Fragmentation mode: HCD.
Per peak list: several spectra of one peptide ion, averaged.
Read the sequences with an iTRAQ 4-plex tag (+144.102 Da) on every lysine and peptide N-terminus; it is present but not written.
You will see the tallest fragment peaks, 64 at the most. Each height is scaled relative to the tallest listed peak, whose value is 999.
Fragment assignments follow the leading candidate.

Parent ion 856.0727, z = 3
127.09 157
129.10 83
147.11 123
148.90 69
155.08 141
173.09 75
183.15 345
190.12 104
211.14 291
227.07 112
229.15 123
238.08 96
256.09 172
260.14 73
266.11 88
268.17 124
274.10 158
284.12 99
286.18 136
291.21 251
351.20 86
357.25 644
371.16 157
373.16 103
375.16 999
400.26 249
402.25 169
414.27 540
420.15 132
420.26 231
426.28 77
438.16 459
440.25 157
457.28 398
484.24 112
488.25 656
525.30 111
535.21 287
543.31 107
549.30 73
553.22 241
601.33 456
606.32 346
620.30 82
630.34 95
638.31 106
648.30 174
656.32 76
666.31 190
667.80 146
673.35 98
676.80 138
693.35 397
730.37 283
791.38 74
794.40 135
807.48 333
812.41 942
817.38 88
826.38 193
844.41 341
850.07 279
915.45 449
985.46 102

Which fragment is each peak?
291.21 [y1+], 420.26 [y2+], 549.30 [y3+], 606.32 [y4+], 693.35 [y5+], 985.46 [y7+], 676.80 [y10++], 826.38 [y13++], 260.14 [b1+], 375.16 [b2+], 488.25 [b3+], 601.33 [b4+], 730.37 [b5+], 844.41 [b6+], 915.45 [b7+], 791.38 [b13++], 402.25 [y2-H2O+], 817.38 [y13-H2O++], 850.07 [p-H2O+++], 256.09 [int. SGE-H2O], 274.10 [int. SGE]

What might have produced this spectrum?
DDIIENAPTTHTEEYSGEEK (prob. 99%)

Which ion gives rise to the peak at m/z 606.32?
The ion y4+ accounts for m/z 606.32: the last 4 residues (GEEK), charge 1+.